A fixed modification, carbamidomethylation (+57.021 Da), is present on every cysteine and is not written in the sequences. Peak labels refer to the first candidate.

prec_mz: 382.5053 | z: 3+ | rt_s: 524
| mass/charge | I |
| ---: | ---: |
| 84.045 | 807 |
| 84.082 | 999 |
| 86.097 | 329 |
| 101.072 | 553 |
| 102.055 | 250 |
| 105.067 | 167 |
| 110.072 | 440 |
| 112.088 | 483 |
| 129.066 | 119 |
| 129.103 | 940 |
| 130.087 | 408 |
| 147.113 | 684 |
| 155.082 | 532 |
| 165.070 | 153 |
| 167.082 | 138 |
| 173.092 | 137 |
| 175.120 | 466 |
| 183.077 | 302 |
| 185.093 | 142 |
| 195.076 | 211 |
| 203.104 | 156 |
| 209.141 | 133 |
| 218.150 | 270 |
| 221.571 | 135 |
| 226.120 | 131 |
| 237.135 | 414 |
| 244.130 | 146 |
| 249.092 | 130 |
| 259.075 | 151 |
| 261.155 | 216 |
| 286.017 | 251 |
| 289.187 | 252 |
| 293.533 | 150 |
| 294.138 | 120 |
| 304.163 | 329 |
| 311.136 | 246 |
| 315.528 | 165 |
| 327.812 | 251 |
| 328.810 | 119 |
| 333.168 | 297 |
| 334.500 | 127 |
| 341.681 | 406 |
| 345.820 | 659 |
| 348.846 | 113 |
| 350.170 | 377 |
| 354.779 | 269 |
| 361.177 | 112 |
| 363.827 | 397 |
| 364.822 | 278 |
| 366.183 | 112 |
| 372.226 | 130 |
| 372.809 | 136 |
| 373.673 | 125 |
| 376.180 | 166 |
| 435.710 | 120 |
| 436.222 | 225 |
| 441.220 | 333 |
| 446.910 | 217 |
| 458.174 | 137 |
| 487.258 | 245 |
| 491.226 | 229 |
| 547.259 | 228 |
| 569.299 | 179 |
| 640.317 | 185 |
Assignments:
- y1, 175.120
- y2, 304.163
- y3, 441.220
- y5, 640.317
- y7^2, 435.710
- y6-H2O^2, 376.180
- y8-NH3^2, 491.226
- b2-NH3, 259.075
- imm(E-H2O), 84.045
- imm(Q), 101.072
- imm(E), 102.055
- imm(H), 110.072
- imm(R-NH3), 112.088
Top candidate: M(+15.99)QTEAQHER (90%)
Modified residues: oxidation on M1 | Molecular formula: C44H72N16O18S | Calculated mass: 1144.4931 Da | Precursor mass error: +0.8 ppm | Intensity explained: 25% | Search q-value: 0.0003 | Neutral mass: 1144.494 Da

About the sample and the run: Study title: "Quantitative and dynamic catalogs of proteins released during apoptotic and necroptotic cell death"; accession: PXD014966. Source organism: Homo sapiens. The sample: time: 7 h; method: label-free. Protein cleavage by trypsin. Fragmentation | HCD.